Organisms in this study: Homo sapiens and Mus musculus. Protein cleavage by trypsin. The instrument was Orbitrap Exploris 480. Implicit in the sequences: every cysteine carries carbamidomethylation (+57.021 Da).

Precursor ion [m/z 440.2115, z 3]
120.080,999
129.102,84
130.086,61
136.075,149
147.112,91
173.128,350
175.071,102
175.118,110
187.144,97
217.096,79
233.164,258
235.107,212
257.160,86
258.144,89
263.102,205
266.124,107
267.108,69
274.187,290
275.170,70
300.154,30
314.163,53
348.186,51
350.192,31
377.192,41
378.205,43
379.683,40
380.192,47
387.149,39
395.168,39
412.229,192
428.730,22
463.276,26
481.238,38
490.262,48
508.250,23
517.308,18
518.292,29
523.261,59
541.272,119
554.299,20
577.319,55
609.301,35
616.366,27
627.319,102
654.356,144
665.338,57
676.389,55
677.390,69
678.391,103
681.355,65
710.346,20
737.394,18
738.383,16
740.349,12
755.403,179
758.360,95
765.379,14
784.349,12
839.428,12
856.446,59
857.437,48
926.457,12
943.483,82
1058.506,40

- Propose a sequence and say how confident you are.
  1) AQDFVMHTDVR | 99%

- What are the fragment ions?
  F immonium (120.08); y2 (274.19); y1 (175.12); y5 (627.32); y6 (758.36); y2-NH3 (257.16); y5^2+ (314.16); y4 (490.26); y6^2+ (379.68); y6-H2O (740.35)

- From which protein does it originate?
  Protein arginine N-methyltransferase 3 (PRMT3, O60678, Homo sapiens), residues 190 to 200.

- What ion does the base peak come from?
  The signal at m/z 120.080 is annotated F immonium: the immonium ion of phenylalanine.

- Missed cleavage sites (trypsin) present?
  It has none.